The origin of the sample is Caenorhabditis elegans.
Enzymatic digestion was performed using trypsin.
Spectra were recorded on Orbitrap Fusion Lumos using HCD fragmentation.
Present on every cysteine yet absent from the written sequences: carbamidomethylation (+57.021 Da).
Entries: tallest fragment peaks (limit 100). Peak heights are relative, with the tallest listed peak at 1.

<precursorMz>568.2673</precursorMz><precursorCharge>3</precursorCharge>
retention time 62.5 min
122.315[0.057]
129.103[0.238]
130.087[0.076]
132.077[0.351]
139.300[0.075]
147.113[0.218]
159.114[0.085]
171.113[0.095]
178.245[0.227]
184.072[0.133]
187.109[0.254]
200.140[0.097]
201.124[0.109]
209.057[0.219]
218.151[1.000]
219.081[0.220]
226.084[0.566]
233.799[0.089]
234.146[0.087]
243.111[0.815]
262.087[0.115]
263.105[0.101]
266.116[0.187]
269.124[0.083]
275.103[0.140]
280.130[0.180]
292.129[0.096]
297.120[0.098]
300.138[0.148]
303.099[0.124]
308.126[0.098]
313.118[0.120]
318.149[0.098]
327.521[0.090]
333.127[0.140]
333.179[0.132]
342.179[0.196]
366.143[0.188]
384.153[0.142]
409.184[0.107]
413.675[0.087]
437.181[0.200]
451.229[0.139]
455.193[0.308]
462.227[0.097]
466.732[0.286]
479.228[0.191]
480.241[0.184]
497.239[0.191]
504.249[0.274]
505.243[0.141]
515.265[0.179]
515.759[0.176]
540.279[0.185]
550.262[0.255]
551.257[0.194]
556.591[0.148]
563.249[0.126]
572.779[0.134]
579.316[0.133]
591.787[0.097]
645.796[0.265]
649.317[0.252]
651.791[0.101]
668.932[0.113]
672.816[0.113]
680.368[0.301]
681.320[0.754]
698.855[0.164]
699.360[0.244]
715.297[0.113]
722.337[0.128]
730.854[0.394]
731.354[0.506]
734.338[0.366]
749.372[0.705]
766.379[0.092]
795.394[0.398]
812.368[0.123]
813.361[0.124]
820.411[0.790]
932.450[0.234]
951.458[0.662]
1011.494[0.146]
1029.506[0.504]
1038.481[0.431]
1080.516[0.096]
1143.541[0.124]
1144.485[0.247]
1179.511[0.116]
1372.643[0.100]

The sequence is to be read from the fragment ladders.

The precursor ion at m/z 568.2673 carries charge 3+, so its neutral mass is 1701.780 Da.

From the C-terminus, the y series, with water plus one proton (19.018) as its origin:
y1 147.113: +128.095 = K
y2 218.151: +71.038 = A
y3 333.179: +115.028 = D
y4 480.241: +147.062 = F
y5 579.316: +99.075 = V
y6 680.368: +101.052 = T
y7 795.394: +115.026 = maybe D
y8 932.450: +137.056 = H
y9 1029.506: +97.056 = P
y10 1143.541: +114.035 = N
Subtract the last y ion from the whole peptide (MH+): 559.25 = a gap of unknown composition

b series read N-terminus first; origin at a proton (1.007):
b2 243.111: +242.104 = a gap (could be N + Q, in either order)
b3 342.179: +99.068 = V

Given the precursor mass, the b ion at 342.179 and the y ion at 1143.541 break bonds that are 218.07 apart: a gap (could be A + M(+15.99), or M + S, in either order)

Together the steps give [242.104]V[218.07]NPH[115.026]TVFDAK, with each open stretch written as its mass.

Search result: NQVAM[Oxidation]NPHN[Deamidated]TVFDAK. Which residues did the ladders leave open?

242.104: NQ, 242.102 by calculation
218.07: AM[Oxidation], 218.073 by calculation
115.026: N[Deamidated], 115.027 by calculation
Peptide mass: 1701.778 Da (calculated).

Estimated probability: 99%
Interpreted peaks:
129.10 → y1-H2O+
130.09 → y1-NH3+
147.11 → y1+
200.14 → y2-H2O+
201.12 → y2-NH3+
218.15 → y2+
226.08 → b2-NH3+
243.11 → b2+
318.15 → VAM[Oxidation] internal
333.13 → AM[Oxidation]N internal
333.18 → y3+
342.18 → b3+
466.73 → y8++
480.24 → y4+
515.27 → y9++
550.26 → PHN[Deamidated]TV internal
579.32 → y5+
645.80 → y11++
649.32 → y12-CH4SO++
672.82 → y12-NH3++
680.37 → y6+
681.32 → y12++
698.86 → y13-CH4SO++
699.36 → y13-CH4SO++ M+1
722.34 → y13-NH3++
730.85 → y13++
731.35 → y13++ M+1
734.34 → b13-H2O++
795.39 → y7+
932.45 → y8+
1011.49 → y9-H2O+
1029.51 → y9+
1143.54 → y10+